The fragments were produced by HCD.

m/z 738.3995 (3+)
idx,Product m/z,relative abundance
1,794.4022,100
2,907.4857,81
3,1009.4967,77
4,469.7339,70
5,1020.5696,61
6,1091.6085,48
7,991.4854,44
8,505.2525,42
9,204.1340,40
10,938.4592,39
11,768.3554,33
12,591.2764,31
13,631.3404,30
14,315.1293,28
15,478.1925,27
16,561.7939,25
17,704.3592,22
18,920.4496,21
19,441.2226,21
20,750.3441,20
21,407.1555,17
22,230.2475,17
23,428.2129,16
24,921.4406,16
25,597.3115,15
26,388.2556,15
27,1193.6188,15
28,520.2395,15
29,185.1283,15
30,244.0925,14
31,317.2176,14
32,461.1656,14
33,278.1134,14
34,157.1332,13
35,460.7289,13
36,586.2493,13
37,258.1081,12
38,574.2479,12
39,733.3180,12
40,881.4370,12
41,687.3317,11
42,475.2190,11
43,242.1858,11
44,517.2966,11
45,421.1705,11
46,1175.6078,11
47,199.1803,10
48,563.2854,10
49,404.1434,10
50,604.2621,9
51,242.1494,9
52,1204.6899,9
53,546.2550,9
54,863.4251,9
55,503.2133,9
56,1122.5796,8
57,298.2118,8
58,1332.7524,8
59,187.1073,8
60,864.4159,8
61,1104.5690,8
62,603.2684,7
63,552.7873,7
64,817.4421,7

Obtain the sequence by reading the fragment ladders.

Since the precursor at m/z 738.3995 has charge 3+, its neutral mass is 2212.177 Da.

y ladder, starting at 19.018 for water plus a proton, read from the C-terminus:
y2 204.1340: +185.1162 = possibly G + K (order not shown)
y3 317.2176: +113.0836 = L/I
y4 388.2556: +71.0380 = A
y5 517.2966: +129.0410 = E
y6 631.3404: +114.0438 = N
y7 794.4022: +163.0618 = Y
y8 907.4857: +113.0835 = L/I
y9 1020.5696: +113.0839 = L/I
y10 1091.6085: +71.0389 = A
y11 1204.6899: +113.0814 = L/I
y? 1332.7524: +128.0625 = possibly Q, or A + G (order not shown)
Gap between the last y ion and the whole peptide (MH+): 880.43 = an unassigned stretch

In the b series, reading runs from the N-terminus and begins at a proton (1.007):
b2 258.1081: +257.1008 = possibly A + W, or C(+57.02) + P, or E + Q (order not shown)
b3 421.1705: +163.0624 = Y
b4 520.2395: +99.0690 = V
b6 768.3554: +248.1159 = possibly F + T (order not shown)
b7 881.4370: +113.0816 = L/I
b8 938.4592: +57.0222 = G
b9 1009.4967: +71.0375 = A
b10 1122.5796: +113.0829 = L/I
b11 1193.6188: +71.0392 = A

Reading, N- to C-terminus: <257.1008>YV<248.1159>LGALALLYNEAL<185.1162> (unresolved stretches are given as masses). L stands for leucine or isoleucine, which have the same mass.

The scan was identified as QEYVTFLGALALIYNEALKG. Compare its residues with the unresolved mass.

QE weighs 257.101, for the gap of 257.1008.
TF weighs 248.116, for the gap of 248.1159.
KG weighs 185.116, for the gap of 185.1162.
The peptide's calculated mass is 2212.178 Da.

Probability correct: 0.99
Fragment ions: internal-AL-CO (157.1332), internal-AL (185.1283), y2-NH3 (187.1073), y2 (204.1340), internal-LGA (242.1494), internal-LK (242.1858), internal-NE (244.0925), b2 (258.1081), internal-YN (278.1134), internal-LAL (298.2118), internal-NEA (315.1293), y3 (317.2176), y4 (388.2556), b3-NH3 (404.1434), internal-YNE (407.1555), b3 (421.1705), internal-NEAL (428.2129), internal-YNEA (478.1925), b4-NH3 (503.2133), y5 (517.2966), b4 (520.2395), b5-NH3 (604.2621), y6 (631.3404), b6-H2O (750.3441), b6 (768.3554), y7 (794.4022), b7-H2O (863.4251), b7-NH3 (864.4159), b7 (881.4370), y8 (907.4857), b8-H2O (920.4496), b8-NH3 (921.4406), b8 (938.4592), b9-H2O (991.4854), b9 (1009.4967), y9 (1020.5696), y10 (1091.6085), b10-H2O (1104.5690), b10 (1122.5796), b11-H2O (1175.6078), b11 (1193.6188), y11 (1204.6899), y13 (1332.7524)